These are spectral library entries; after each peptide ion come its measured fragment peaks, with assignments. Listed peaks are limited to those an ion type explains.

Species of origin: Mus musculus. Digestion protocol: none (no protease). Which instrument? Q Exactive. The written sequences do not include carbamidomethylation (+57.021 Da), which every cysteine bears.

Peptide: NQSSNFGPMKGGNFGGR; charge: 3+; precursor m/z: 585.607
101.072	11	imm(Q)
104.053	8	imm(M)
115.051	10	internal GG
120.081	31	imm(F)
127.087	6	internal GP-CO
155.081	9	internal GP
175.119	10	y1
226.083	21	b2-NH3
243.110	16	b2
289.162	7	y3
357.194	7	internal PMK
436.232	6	y4
550.276	5	y5
607.291	9	y6
661.313	5	y13-NH3++
664.316	66	y7
792.412	37	y8
923.449	5	y9
1020.504	49	y10
1077.526	83	y11
1224.597	40	y12
1338.636	20	y13
1425.664	48	y14
1494.694	10	y15-H2O
1512.700	100	y15
1622.755	13	y16-H2O
1623.730	10	y16-NH3
Probability correct: 99%